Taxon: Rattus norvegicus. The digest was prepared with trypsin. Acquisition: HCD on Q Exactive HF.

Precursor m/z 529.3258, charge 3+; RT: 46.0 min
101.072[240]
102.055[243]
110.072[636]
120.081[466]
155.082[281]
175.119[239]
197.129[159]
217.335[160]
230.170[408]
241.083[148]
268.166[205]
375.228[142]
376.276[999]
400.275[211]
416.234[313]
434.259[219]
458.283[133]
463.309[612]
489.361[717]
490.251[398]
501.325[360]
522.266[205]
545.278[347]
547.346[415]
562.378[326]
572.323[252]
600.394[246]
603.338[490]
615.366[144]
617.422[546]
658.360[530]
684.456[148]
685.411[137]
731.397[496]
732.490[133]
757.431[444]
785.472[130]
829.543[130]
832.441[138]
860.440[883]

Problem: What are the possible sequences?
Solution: [TMT6plex]-AEDLVPGLVSK[TMT6plex]
Reliability: 98%

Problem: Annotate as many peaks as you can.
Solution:
376.276 y1
463.309 y2
658.360 b4
757.431 b5
230.170 cleaved tag
545.278 b3
562.378 y3
102.055 imm E
268.166 int(PGL)
732.490 y5
829.543 y6